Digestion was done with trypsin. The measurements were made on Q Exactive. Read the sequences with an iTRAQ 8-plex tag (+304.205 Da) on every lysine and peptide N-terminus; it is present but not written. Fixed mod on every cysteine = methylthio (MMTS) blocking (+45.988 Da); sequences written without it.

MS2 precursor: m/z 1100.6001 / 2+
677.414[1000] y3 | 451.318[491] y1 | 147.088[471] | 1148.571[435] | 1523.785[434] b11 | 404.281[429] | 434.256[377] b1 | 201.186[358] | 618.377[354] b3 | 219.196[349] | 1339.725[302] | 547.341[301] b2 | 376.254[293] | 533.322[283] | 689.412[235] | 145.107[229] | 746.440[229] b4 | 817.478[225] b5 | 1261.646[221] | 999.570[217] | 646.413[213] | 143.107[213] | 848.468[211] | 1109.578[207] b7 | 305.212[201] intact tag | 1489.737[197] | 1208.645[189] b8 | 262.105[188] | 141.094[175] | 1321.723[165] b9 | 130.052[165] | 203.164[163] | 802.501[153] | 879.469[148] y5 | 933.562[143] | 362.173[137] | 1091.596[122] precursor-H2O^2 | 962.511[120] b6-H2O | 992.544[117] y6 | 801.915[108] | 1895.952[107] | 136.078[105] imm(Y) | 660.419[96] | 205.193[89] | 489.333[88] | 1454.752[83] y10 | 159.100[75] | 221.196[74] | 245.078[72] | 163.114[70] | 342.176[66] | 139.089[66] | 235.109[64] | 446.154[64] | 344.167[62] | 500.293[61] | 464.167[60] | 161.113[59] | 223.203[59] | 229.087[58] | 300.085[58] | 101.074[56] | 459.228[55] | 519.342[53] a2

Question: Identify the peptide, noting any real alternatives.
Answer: ELAQAYEVLSDPEK (secure)